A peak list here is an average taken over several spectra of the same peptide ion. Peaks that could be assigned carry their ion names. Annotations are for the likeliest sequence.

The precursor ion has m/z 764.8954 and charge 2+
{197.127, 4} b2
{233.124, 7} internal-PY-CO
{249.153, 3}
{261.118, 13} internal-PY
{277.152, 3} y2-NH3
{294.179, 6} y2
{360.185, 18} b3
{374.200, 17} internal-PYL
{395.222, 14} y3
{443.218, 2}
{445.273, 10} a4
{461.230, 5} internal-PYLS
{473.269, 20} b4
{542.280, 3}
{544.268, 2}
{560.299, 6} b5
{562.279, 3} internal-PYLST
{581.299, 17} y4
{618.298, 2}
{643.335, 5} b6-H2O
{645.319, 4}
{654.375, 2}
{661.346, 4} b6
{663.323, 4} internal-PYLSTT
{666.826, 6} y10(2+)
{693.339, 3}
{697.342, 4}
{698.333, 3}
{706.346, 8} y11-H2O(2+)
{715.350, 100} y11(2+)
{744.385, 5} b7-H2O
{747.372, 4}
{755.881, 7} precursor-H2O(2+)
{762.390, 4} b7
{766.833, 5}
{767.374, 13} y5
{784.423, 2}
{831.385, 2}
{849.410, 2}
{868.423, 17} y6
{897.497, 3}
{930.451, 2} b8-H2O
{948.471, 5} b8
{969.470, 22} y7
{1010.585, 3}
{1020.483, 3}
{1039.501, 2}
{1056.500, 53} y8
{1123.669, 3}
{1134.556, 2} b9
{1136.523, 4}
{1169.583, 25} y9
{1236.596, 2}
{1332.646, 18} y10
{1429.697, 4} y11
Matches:
1) VPYLSTTWWTFK [near certain]
Mods: none | Calculated monoisotopic mass: 1527.7762 Da | Matched intensity: 88%

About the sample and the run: The sample comes from Zea mays. Dissociation method: CID.